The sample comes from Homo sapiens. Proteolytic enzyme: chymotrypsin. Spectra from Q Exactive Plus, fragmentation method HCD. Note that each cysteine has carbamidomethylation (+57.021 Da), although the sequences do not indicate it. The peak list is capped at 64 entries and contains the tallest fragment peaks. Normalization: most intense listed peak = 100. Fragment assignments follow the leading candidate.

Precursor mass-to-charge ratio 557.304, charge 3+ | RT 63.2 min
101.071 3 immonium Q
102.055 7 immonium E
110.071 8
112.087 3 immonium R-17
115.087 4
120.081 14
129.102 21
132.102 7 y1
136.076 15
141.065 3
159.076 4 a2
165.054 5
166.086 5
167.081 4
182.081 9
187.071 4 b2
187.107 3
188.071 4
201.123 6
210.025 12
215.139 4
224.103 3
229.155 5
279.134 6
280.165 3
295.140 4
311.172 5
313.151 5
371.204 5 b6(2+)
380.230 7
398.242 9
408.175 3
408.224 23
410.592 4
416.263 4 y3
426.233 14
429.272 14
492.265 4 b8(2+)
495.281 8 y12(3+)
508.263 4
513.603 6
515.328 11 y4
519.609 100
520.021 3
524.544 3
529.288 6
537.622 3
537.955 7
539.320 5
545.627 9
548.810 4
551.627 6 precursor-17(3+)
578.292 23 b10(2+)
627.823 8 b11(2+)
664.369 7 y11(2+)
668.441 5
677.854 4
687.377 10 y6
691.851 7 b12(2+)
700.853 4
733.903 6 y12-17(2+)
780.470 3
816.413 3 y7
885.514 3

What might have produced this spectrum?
{"GERLERLEGDVQRL": "almost certain, 99%"}